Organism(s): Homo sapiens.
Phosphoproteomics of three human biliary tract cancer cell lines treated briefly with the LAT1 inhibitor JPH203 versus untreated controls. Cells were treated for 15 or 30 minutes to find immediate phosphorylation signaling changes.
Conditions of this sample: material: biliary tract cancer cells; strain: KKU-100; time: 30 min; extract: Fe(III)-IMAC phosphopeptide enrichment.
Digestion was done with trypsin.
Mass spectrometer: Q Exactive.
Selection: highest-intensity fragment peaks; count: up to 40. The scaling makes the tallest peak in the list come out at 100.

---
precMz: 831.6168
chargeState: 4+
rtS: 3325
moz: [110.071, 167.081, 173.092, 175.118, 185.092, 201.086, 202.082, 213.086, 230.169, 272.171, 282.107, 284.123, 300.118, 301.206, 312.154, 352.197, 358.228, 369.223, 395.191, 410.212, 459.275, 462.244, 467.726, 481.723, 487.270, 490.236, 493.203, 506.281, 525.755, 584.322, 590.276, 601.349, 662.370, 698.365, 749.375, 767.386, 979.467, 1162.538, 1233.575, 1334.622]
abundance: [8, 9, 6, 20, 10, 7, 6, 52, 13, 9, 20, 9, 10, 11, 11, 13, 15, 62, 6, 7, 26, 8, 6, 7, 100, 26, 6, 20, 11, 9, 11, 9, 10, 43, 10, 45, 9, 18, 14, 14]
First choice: [TMT6plex]-AGEPNS[Phospho]PDAEEANSPDVTAGC[Carbamidomethyl]DPAGVHPPR 99%
Mods: a TMT 6/10/11-plex tag on the N-terminus, phosphorylation on S6 and carbamidomethylation on C21
Elemental formula: C131[13C]4H209N39[15N]O54PS
Theoretical neutral mass: 3322.4401 Da
Mass error: -0.6 ppm
From protein: RNA cytosine C(5)-methyltransferase NSUN2 (NSUN2, Q08J23)
Order not shown by the fragments: S6-V17, G20-A24, G25-V26
Fragment matches:
m/z 110.071: imm. H
m/z 167.081: int. SP-H2O
m/z 173.092: int. TA
m/z 175.118: y(1)+
m/z 185.092: int. SP
m/z 201.086: int. AE
m/z 202.082: int. NS
m/z 213.086: int. PD
m/z 230.169: intact tag
m/z 272.171: y(2)+
m/z 282.107: int. SPD-H2O
m/z 284.123: int. GEP
m/z 300.118: int. SPD
m/z 301.206: b(1)+
m/z 312.154: int. PDV
m/z 352.197: y(3)-NH3+
m/z 358.228: b(2)+
m/z 369.223: y(3)+
m/z 459.275: a(3)+
m/z 462.244: int. PAGVH
m/z 487.270: b(3)+
m/z 506.281: y(4)+
m/z 584.322: b(4)+
m/z 662.370: y(6)+
m/z 698.365: b(5)+
m/z 767.386: b(6)-H3PO4+
m/z 979.467: b(8)-H3PO4+
m/z 1162.538: y(11)+
m/z 1233.575: y(12)+
m/z 1334.622: y(13)+